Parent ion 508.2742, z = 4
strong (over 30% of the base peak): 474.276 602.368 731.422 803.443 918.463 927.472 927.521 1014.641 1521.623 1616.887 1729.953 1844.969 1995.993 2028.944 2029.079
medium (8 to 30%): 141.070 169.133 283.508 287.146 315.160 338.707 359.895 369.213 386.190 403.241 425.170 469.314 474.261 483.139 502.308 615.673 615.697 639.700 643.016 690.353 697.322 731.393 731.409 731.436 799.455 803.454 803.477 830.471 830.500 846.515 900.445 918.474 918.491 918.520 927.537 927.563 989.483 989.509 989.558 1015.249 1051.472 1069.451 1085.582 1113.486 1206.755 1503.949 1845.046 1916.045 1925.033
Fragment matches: {"y3 +LRD": 403.241, "y4 +A": 474.261, "y5 +K": 602.368, "y6 +E": 731.409, "y7 +V": 830.471, "y8 +P": 927.521, "y14": 1616.887, "y15 +L": 1729.953, "y16 +D": 1844.969, "y16^3": 615.673, "y17 +A": 1916.045, "y3-17": 386.190, "b10-18": 1085.582}
Peptide: NADLFRGTLDPVEKALRD, 0.99
PTMs: none; Formula: C88H144N26O29; Monoisotopic mass: 2029.0593 Da; Mass error: +4.2 ppm; Intensity explained: 27%; Cleavages seen: 10 of 17; Source protein: Heat shock cognate 71 kDa protein (HSPA8, P11142); Location: 306-323; Organism: Homo sapiens; Measured neutral mass: 2029.068 Da

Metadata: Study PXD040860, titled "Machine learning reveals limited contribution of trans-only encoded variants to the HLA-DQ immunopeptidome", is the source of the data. The biological material was derived from Homo sapiens. The sample: run type: fraction series; strain: IHW09063; material: HLA-homozygous B lymphoblastoid cells; medium: RPMI with 15% fetal bovine serum and sodium pyruvate; extract: HLA-DQ-bound peptides (SPVL3 antibody affinity eluate); fraction: RP-HPLC fraction 22. No protease was used to prepare these peptides. The mass spectrometer was TripleTOF 5600.